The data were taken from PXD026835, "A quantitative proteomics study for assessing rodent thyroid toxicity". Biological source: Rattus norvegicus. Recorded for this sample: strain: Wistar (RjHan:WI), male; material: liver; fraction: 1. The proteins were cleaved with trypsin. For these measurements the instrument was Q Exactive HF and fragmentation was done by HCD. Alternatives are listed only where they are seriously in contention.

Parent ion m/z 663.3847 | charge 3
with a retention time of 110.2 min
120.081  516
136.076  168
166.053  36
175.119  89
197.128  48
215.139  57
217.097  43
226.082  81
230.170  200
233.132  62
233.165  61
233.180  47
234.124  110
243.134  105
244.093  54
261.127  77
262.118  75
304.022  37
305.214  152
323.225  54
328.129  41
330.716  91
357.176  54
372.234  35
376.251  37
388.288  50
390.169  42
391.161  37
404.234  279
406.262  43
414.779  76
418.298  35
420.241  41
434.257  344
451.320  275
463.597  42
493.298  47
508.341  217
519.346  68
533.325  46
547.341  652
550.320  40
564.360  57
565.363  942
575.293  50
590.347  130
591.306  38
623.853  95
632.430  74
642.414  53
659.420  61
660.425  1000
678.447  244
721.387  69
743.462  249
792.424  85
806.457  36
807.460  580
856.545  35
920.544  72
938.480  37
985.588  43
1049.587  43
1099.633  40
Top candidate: [TMTpro]-ELLM[Oxidation]LENFIGGK[TMTpro]
Match confidence: near certain
PTMs: a TMTpro tag on the N-terminus, oxidation on M4 and a TMTpro tag on K12 | Formula: C78[13C]14H152N16[15N]4O25S | Calculated mass: 1987.1309 Da | Explained intensity: 74% | Cleavages seen: 10 of 11 | Neutral mass: 1987.132 Da | Stretches of unproven order: N7-F8
Matched peaks: 451.320 = y(1), 508.341 = y(2), 565.363 = y(3), 678.447 = y(4), 434.257 = b(1), 547.341 = b(2), 660.425 = b(3), 807.460 = b(4), 920.544 = b(5), 1049.587 = b(6), 642.414 = b(3)-H2O, 743.462 = b(4)-CH4SO, 856.545 = b(5)-CH4SO, 985.588 = b(6)-CH4SO, 1099.633 = b(7)-CH4SO, 406.262 = a(1), 519.346 = a(2), 632.430 = a(3), 215.139 = int LE-CO, 226.082 = int EN-H2O, 233.132 = int LM[Oxidation]-CO, 234.124 = int NF-CO, 243.134 = int LE, 244.093 = int EN, 261.127 = int LM[Oxidation], 262.118 = int NF, 357.176 = int LEN, 390.169 = int M[Oxidation]LE, 391.161 = int ENF, 120.081 = Imm-F, 305.214 = cleaved tag